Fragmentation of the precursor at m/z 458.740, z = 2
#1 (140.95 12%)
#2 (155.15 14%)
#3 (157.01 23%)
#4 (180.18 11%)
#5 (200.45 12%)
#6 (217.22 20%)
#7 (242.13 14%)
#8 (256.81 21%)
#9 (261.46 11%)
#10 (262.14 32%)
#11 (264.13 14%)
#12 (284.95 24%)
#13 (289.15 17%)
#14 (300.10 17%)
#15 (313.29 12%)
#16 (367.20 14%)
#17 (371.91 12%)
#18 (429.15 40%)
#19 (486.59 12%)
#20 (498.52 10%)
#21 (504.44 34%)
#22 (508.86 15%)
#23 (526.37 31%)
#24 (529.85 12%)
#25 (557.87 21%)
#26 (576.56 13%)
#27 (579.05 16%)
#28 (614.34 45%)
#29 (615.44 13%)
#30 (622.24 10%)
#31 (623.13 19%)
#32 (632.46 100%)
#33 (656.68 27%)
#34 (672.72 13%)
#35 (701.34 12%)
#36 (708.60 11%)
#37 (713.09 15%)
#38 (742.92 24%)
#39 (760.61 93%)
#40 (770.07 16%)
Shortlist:
1) NVALQEDK: 50%
Precursor neutral mass: 915.465 Da
Annotated peaks: 262.14 y2; 526.37 b5; 632.46 y5

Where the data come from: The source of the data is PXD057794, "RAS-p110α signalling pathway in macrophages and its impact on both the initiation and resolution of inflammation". Organism of origin: Mus musculus. Sample conditions: material: culture supernatant (secretome). Proteins were cut into peptides with trypsin. Acquired on Q Exactive. Low-resolution MS/MS; allow 0.5 m/z on fragment masses.